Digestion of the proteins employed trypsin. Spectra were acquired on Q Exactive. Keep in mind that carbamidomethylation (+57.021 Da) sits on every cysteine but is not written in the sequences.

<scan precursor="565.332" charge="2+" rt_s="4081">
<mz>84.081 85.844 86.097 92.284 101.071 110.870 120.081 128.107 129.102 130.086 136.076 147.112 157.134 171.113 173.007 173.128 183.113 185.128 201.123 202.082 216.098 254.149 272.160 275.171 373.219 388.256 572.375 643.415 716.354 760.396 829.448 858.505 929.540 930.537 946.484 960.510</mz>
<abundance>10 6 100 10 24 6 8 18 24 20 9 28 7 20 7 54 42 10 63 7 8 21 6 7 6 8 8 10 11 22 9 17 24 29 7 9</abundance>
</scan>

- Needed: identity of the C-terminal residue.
  Lysine (K)

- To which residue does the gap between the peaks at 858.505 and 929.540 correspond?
  That is a gap of 71.035, so it matches alanine (A) (residue mass 71.037).

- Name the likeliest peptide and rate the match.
  VTASQAALLQK [99%]

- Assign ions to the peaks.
  84.081 (immonium K-NH3), 86.097 (immonium L/I), 101.071 (immonium Q), 129.102 (y1-H2O), 130.086 (y1-NH3), 147.112 (y1), 157.134 (int. AL-CO), 173.128 (a2), 183.113 (b2-H2O), 185.128 (int. AL), 201.123 (b2), 216.098 (int. SQ), 254.149 (b3-H2O), 272.160 (b3), 275.171 (y2), 388.256 (y3), 572.375 (y5), 643.415 (y6), 858.505 (y8), 929.540 (y9)

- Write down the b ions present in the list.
  b2 and b3.